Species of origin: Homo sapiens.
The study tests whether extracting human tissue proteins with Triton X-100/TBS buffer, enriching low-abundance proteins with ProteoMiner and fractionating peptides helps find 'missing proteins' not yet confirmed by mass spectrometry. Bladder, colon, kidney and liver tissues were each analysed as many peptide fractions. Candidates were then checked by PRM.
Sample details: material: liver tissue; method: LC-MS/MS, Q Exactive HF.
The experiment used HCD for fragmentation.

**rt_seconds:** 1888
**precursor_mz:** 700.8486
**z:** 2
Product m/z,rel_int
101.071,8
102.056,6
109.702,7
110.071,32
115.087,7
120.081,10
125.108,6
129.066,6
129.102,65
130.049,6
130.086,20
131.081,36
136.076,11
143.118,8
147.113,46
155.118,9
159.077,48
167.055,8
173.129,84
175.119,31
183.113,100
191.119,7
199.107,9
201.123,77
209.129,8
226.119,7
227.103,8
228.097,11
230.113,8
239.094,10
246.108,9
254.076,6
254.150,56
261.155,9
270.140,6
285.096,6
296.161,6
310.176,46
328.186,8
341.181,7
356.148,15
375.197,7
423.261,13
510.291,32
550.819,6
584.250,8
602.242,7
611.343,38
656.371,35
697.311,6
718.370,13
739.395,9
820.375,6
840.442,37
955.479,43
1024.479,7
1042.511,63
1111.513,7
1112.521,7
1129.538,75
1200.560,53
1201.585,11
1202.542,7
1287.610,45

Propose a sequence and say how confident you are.
1. LSASSDTQTSLYK, probability 0.99

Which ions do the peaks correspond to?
{"101.071": "Imm-Q", "129.102": "y1-H2O", "130.086": "y1-NH3", "131.081": "SA-CO internal", "136.076": "Imm-Y", "147.113": "y1", "159.077": "SA internal", "173.129": "a2", "183.113": "b2-H2O", "201.123": "b2", "228.097": "SAS-H2O internal", "230.113": "TQ internal", "246.108": "SAS internal", "254.150": "b3-H2O", "310.176": "y2", "341.181": "b4-H2O", "423.261": "y3", "510.291": "y4", "611.343": "y5", "739.395": "y6", "840.442": "y7", "955.479": "y8", "1024.479": "y9-H2O", "1042.511": "y9", "1111.513": "y10-H2O", "1112.521": "y10-NH3", "1129.538": "y10", "1200.560": "y11", "1287.610": "y12"}